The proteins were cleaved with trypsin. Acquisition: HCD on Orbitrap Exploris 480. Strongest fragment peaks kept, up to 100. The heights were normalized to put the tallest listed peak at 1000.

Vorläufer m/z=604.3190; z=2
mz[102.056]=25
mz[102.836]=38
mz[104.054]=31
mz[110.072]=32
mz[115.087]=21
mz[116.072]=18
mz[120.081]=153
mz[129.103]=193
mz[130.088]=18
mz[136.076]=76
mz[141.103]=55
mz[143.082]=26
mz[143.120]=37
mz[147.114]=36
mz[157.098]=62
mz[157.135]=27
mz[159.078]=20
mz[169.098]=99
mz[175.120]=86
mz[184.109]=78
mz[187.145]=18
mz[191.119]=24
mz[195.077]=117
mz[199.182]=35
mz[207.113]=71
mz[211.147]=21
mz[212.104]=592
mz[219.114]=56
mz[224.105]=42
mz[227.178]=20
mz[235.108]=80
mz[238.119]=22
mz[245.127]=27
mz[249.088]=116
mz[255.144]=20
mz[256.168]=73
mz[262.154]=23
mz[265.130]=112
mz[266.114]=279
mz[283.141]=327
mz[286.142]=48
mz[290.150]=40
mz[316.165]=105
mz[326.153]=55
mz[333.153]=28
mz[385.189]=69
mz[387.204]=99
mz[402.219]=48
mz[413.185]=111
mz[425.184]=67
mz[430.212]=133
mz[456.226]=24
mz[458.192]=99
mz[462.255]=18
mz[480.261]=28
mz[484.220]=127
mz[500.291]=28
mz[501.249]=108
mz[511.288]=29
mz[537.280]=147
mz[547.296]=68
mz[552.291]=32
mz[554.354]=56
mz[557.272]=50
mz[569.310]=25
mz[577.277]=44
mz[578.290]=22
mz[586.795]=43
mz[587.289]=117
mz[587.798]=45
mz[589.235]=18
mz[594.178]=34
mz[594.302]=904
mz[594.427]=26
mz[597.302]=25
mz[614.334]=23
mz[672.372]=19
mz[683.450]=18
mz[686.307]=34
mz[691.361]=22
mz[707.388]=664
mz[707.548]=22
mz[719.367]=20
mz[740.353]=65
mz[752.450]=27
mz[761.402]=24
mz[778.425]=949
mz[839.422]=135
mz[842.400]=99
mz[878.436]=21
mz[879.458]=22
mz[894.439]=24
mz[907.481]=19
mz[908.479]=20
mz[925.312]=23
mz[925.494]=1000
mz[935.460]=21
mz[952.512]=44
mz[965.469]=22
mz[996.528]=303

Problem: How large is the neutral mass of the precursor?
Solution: 1206.623 Da, where the mass equals 2 times (m/z − 1.00728).

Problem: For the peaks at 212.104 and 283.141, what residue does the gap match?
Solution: The interval measures 71.037 and matches alanine (A), residue mass 71.037.

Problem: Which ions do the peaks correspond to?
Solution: 120.081 [Imm-F], 141.103 [int PA-CO], 159.078 [int AS], 169.098 [int PA], 175.120 [y1], 184.109 [a2], 191.119 [int AF-CO], 195.077 [b2-NH3], 212.104 [b2], 219.114 [int AF], 245.127 [y2-NH3], 255.144 [a3], 262.154 [y2], 265.130 [b3-H2O], 266.114 [b3-NH3], 283.141 [b3], 290.150 [int AFA], 316.165 [y3-NH3], 387.204 [int PAFA], 402.219 [a4], 413.185 [b4-NH3], 430.212 [b4], 480.261 [y4], 484.220 [b5-NH3], 500.291 [int PAFAI], 501.249 [b5], 537.280 [y5], 547.296 [y11 2+], 577.277 [y6-NH3], 594.302 [y6], 597.302 [b6-NH3], 614.334 [b6], 707.388 [y7], 761.402 [y8-NH3], 778.425 [y8], 907.481 [y9-H2O], 908.479 [y9-H2O isotope], 925.494 [y9], 996.528 [y10]

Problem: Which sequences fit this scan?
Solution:
1. NPAFAIGGFASR (near certain)

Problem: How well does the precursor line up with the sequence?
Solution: By calculation the m/z is 604.3146, which means an error of +7.4 ppm.

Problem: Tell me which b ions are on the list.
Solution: b2, b3, b4, b5 and b6.